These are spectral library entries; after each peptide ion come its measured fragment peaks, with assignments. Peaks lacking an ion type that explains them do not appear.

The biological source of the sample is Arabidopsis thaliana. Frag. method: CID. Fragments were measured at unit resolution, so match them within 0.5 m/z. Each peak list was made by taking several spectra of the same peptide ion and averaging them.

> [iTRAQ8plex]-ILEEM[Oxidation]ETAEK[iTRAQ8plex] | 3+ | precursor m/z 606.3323
418.30 33 b(1)+
451.44 100 y(1)+
452.34 10 y(1)+ isotope
531.38 17 b(2)+
562.43 23 y(2)-H2O+
579.26 32 y(7)++
580.45 98 y(2)+
581.38 13 y(2)+ isotope
583.74 36 b(7)++
610.45 39 b(8)-H2O++
619.55 14 b(8)++
651.42 21 y(3)+
660.46 19 b(3)+
675.10 25 b(9)-H2O++
683.98 41 b(9)++
752.50 10 y(4)+
789.48 15 b(4)+
936.54 11 b(5)+
1065.61 9 b(6)+
Confidence in the match: 99%

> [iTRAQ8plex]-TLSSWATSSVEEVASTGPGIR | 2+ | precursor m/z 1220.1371
519.38 19 b(2)+
578.55 6 a(3)+
606.46 21 b(3)+
687.43 57 y(7)+
851.60 17 a(5)+
857.54 76 y(9)+
858.67 28 y(9)+ isotope
950.61 61 b(6)+
951.60 25 b(6)+ isotope
986.50 62 y(10)+
987.58 26 y(10)+ isotope
1033.49 36 b(7)-H2O+
1051.67 33 b(7)+
1052.58 13 b(7)+ isotope
1110.60 9 a(8)+
1115.64 68 y(11)+
1120.67 27 b(8)-H2O+
1301.70 66 y(13)+
1302.74 44 y(13)+ isotope
1388.73 87 y(14)+
1389.84 43 y(14)+ isotope
1489.79 100 y(15)+
1490.77 64 y(15)+ isotope
1560.69 91 y(16)+
1561.81 69 y(16)+ isotope
1564.88 12 b(12)-H2O+
1681.83 55 b(13)+
1682.89 35 b(13)+ isotope
1746.92 46 y(17)+
1747.88 32 y(17)+ isotope
1752.88 45 b(14)+
1816.97 9 y(18)-NH3+
1833.87 64 y(18)+
1840.02 9 b(15)+
1921.00 63 y(19)+
1922.04 58 y(19)+ isotope
Confidence in the match: 99%